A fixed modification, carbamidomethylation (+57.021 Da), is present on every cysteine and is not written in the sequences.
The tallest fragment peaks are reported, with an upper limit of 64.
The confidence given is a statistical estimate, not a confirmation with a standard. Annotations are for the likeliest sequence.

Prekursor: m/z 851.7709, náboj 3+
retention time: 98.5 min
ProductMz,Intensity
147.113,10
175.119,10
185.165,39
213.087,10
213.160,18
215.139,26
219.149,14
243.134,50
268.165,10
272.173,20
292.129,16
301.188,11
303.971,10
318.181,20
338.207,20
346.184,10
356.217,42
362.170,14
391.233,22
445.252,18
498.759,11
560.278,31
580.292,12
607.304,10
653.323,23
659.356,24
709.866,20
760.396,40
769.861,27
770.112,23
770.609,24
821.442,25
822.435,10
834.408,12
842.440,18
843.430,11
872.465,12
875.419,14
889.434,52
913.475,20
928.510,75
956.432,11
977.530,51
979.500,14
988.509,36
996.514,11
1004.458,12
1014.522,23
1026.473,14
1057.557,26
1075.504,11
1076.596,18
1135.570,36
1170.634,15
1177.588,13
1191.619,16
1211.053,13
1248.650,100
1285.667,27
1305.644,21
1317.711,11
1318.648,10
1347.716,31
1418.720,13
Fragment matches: {"y1": 175.119, "y3": 346.184, "y4": 445.252, "b9-H2O²⁺": 498.759, "y5": 560.278, "b10-H2O²⁺": 580.292, "b11²⁺": 653.323, "y6": 659.356, "b12²⁺": 709.866, "y7": 760.396, "b7": 842.440, "y8": 889.434, "b8": 913.475, "y9": 988.509, "b9-H2O": 996.514, "b9": 1014.522, "y10": 1135.570, "b10": 1177.588, "y11": 1248.650, "b11": 1305.644, "b12": 1418.720}
Shortlist:
1. NLDRETIATYQLFVETVDVNGR (near certain)
Elemental formula: C111H177N31O38
Theoretical neutral mass: 2552.2871 Da
Mass error: +1.5 ppm
Matched intensity: 38%
Bonds covered: 14 of 21
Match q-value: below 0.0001
Source protein: Cadherin-13 (CDH13, Q3B7N0)
Residues: 202-223
Organism: Bos taurus
Order not shown by the fragments: N1-I7, N20-G21
Apparently also in the isolation window: EILVGDVGVTITDPFK (2+), giving y1 147.113, b2 243.134, b3 356.217, y3 391.233, y7 821.442, y9 977.530, y10 1076.596, y11 1191.619, y13 1347.716

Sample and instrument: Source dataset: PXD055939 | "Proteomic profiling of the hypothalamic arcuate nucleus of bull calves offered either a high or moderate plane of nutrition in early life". Material from Bos taurus was analysed. The study asks how a high versus moderate plane of nutrition from 2 to 12 weeks of age affects the proteome of the hypothalamic arcuate nucleus in dairy bull calves, in the context of earlier reproductive development. Arcuate nucleus tissue was collected at 12 weeks of age from calves in both diet groups and analysed by label-free proteomics, alongside miRNA and mRNA sequencing. Enzyme used for proteolysis: trypsin. Precursors were fragmented using HCD; instrument: Q Exactive HF.